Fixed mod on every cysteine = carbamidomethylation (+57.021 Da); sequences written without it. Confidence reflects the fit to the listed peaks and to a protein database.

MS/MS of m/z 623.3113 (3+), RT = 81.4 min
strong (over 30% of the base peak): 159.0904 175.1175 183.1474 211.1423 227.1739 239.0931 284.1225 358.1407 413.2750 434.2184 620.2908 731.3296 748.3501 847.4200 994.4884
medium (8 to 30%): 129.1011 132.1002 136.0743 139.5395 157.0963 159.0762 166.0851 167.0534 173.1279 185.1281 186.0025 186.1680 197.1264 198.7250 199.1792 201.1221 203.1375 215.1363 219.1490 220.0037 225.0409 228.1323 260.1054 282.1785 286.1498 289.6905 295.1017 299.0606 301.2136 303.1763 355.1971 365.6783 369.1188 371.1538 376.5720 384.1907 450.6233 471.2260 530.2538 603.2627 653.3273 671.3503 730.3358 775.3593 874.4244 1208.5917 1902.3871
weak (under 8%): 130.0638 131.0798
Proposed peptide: VTGFSPADVFVQWMQR
ID confidence: 99%
Also possible: none found
Mods: none | Formula: C86H126N22O23S | Monoisotopic mass: 1866.9087 Da | Error: +1.8 ppm | Intensity explained: 49% | Backbone bonds with an ion: 10 of 15 | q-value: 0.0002 | Order not shown by the fragments: V1-T2, G3-A7
Fragment ions: y5+ 748.3501, y4+ 620.2908, y6+ 847.4200, y3+ 434.2184, y7+ 994.4884, int(PAD) 284.1225, y5-NH3+ 731.3296, Imm-W 159.0904, y1+ 175.1175, int(SPAD) 371.1538, b8+ 775.3593, y4-NH3+ 603.2627, b2+ 201.1221, y2+ 303.1763, b9+ 874.4244, a2+ 173.1279, int(MQ) 260.1054, y9+ 1208.5917, int(VQ) 228.1323, y2-NH3+ 286.1498, int(TG) 159.0762, int(TG-CO) 131.0798

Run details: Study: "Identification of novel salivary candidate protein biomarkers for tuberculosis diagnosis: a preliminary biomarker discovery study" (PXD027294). Sample from Homo sapiens. Saliva from people presenting with symptoms suggestive of tuberculosis was profiled by label-free shotgun proteomics to find candidate diagnostic protein biomarkers. Eleven confirmed TB cases were age-matched with eleven patients with other respiratory diseases, and pooled TB and non-TB samples were also run. Sample details: material: saliva. Enzyme: trypsin. Tandem mass spectra were obtained on Q Exactive by means of HCD fragmentation.